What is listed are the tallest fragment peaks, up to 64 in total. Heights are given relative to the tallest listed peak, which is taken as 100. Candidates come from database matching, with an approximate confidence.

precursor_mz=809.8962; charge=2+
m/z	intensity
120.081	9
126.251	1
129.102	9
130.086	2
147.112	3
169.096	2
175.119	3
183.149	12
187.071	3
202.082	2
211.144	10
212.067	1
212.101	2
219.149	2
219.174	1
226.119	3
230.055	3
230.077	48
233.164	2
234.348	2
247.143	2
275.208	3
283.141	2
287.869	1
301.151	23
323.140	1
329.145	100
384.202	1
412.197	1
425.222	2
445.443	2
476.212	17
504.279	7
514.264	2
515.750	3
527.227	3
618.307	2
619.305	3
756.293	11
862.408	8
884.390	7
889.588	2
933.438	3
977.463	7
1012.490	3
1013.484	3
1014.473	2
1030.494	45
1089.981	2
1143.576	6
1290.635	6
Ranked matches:
1) [Carbamyl]-DAVFIPAGWDNDKK (prob. 99%)
Modifications: carbamylation on the N-terminus
Molecular formula: C73H107N19O23
Theoretical neutral mass: 1617.7787 Da
Protein: Cytoplasmic dynein 1 light intermediate chain 1 (DYNC1LI1, Q9Y6G9)
Species: Homo sapiens
Measured neutral mass: 1617.778 Da
Residues the ladder does not order: D1-A2, G8-W9, N11-D12
Fragment matches: imm F at 120.08 | y1-H2O at 129.10 | y1-NH3 at 130.09 | y1 at 147.11 | internal-PA at 169.10 | internal-IP-CO at 183.15 | a2 at 202.08 | internal-IP at 211.14 | b2-H2O at 212.07 | internal-VF-CO at 219.15 | internal-PAG at 226.12 | b2 at 230.08 | internal-VF at 247.14 | y2 at 275.21 | a3 at 301.15 | b3 at 329.15 | internal-PAGW at 412.20 | b4 at 476.21 | y4 at 504.28 | y9++ at 515.75 | internal-PAGWD at 527.23 | y5 at 619.31 | y7 at 862.41 | y8 at 933.44 | y9-H2O at 1012.49 | y9 at 1030.49 | y10 at 1143.58 | y11 at 1290.64

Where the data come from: The sample originates from Homo sapiens. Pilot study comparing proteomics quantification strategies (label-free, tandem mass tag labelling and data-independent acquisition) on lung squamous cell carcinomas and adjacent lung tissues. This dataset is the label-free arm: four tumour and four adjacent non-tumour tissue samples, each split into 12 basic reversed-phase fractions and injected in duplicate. Proteins were digested with trypsin. Fragmentation: HCD.